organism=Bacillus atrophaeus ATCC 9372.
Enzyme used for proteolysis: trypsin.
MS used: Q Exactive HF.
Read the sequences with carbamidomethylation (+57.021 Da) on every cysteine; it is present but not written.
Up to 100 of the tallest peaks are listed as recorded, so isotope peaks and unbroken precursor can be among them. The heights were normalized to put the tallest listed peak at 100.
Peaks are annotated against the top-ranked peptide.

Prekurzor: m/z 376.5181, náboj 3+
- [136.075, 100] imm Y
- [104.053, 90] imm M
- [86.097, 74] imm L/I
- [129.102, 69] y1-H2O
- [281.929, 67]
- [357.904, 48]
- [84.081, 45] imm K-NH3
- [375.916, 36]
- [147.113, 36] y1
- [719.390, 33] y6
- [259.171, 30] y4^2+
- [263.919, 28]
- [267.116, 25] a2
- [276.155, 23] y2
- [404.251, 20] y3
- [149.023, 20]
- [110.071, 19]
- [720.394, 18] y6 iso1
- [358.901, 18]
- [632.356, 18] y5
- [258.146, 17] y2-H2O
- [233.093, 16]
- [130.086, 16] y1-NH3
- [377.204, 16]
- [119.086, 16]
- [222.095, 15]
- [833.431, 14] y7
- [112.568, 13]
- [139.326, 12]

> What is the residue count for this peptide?
Residue count: 9.

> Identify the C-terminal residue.
That is lysine (K).

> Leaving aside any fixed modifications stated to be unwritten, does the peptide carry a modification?
The answer is no.

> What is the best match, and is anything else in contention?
{"MYNSDIKEK": "99%"}

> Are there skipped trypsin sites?
The number of missed sites is 1: after K7.

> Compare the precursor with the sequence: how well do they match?
The theoretical value, m/z 376.5182, yields a relative error of -0.3 ppm.